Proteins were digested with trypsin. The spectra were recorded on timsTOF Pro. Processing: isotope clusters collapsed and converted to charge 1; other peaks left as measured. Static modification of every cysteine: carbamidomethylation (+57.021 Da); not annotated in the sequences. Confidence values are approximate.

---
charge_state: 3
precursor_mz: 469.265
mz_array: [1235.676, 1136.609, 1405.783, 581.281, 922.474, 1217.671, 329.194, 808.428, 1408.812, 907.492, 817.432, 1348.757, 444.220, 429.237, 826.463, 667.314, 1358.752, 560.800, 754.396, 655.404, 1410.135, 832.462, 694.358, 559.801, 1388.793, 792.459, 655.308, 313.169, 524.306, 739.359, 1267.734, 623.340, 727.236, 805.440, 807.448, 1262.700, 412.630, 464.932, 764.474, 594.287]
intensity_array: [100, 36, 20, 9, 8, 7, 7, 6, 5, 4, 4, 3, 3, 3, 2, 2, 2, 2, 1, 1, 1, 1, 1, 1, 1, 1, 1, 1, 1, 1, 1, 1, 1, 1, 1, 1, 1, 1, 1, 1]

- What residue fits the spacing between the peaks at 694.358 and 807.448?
  The gap amounts to 113.090; the matching residue is leucine or isoleucine (L/I) at residue mass 113.084.

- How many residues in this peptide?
  Its length is 12 residues.

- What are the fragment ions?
  y3 +PGR	329.194
y4 +D	444.220
y5 +H	581.281
y6 +I	694.358
y7 +I	807.448
y8 +D	922.474
y9 +K(+86.04)	1136.609
y10 +V	1235.676
y11 +I	1348.757
y9-H2O(2+)	559.801
y10-H2O	1217.671
precursor	1405.783
internal-VK(+86.04)D	429.237

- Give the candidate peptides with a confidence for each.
  GIVK(+86.04)DIIHDPGR - fairly high, 90%

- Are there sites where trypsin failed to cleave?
  None.

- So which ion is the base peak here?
  That's y10 at m/z 1235.676, in other words the last 10 residues (VKDIIHDPGR), charge 1+.